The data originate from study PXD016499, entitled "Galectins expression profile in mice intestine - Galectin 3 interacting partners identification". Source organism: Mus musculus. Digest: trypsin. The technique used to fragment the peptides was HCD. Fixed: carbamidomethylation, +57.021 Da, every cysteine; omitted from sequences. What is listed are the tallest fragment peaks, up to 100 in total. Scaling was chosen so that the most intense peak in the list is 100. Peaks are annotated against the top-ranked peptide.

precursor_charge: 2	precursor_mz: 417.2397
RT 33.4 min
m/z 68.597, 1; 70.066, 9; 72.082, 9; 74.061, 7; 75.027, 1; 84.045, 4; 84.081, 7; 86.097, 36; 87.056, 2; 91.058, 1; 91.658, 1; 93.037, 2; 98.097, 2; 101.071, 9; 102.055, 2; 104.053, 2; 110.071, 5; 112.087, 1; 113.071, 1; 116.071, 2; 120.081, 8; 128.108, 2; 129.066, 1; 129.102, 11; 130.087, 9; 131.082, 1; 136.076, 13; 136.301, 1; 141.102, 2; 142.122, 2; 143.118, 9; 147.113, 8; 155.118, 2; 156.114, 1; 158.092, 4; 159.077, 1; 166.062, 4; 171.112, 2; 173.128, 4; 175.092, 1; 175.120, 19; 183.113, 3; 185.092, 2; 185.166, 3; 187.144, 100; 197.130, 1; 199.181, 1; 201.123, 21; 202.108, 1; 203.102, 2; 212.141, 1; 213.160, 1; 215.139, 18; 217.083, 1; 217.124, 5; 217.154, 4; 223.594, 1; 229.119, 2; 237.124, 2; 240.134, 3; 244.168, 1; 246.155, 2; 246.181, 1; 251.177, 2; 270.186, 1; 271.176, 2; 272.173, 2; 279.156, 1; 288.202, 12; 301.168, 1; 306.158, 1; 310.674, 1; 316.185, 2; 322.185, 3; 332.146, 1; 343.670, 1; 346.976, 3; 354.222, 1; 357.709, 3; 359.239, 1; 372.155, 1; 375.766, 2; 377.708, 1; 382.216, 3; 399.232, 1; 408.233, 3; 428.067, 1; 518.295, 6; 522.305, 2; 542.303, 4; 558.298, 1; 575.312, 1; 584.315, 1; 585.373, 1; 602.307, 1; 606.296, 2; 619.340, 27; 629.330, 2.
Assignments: 74.061 (a1) | 84.045 (imm E-H2O) | 86.097 (imm L/I) | 102.055 (imm E) | 112.087 (imm R-NH3) | 158.092 (y1-NH3) | 175.120 (y1) | 185.092 (internal TT-H2O) | 187.144 (a2) | 197.130 (b2-H2O) | 203.102 (internal TT) | 215.139 (b2) | 271.176 (y2-NH3) | 288.202 (y2) | 301.168 (y5-H2O^2) | 316.185 (b3) | 332.146 (internal TTE) | 357.709 (y6-H2O^2) | 399.232 (y3-H2O) | 408.233 (prec-H2O^2) | 518.295 (y4) | 602.307 (y5-NH3) | 619.340 (y5)
Candidates: {"TLTTELR": "65%"}
Precursor neutral mass: 832.465 Da